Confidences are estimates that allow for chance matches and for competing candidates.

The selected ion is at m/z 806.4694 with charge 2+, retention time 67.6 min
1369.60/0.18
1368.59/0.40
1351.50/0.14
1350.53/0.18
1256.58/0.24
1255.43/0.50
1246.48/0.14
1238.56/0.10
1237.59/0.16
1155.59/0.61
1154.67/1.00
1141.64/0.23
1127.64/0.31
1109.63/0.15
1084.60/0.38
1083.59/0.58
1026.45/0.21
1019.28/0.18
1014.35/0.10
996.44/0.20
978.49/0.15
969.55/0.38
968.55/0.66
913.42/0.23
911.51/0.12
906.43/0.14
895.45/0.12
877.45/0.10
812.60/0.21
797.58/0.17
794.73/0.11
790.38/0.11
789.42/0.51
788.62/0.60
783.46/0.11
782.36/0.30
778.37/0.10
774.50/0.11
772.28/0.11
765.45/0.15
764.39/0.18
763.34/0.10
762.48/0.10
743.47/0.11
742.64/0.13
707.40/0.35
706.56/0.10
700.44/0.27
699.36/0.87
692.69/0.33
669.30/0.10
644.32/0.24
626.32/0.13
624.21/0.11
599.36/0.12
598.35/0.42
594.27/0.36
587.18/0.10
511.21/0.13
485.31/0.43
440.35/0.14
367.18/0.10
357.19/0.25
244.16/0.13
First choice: ISASVADGVLTIQLPK (confidence 0.99)
Formula: C72H126N18O23; Monoisotopic mass: 1610.9243 Da; Explained intensity: 61%; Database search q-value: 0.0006; Observed mass: 1610.924 Da; Residues whose order the peaks leave open: I1-S2, A3-V5, P15-K16
Assigned peaks:
y11 1154.67
y6 699.36
y9 968.55
y11 iso1 1155.59
y10 1083.59
y4 485.31
y5 598.35
b14 1368.59
y10 iso1 1084.60
y9 iso1 969.55
b12 1127.64
b9-18 782.36
y6 iso1 700.44
y3 357.19
b7 644.32
b10 913.42
y7 812.60
b11-18 996.44
b14 iso1 1369.60
precursor-18^2+ 797.58
b13-18 1237.59
b12-18 1109.63
b6-18 511.21
b7-18 626.32
y2 or a3 244.16
y8 911.51
b10-18 895.45
y5 iso1 599.36
b9-18 iso1 783.46
y14^2+ 706.56
b13-18 iso1 1238.56
b11 1014.35

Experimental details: Proteins were subjected to digestion with trypsin. Acquisition: CID on LTQ Orbitrap Velos. Low-resolution MS/MS; allow 0.5 m/z on fragment masses.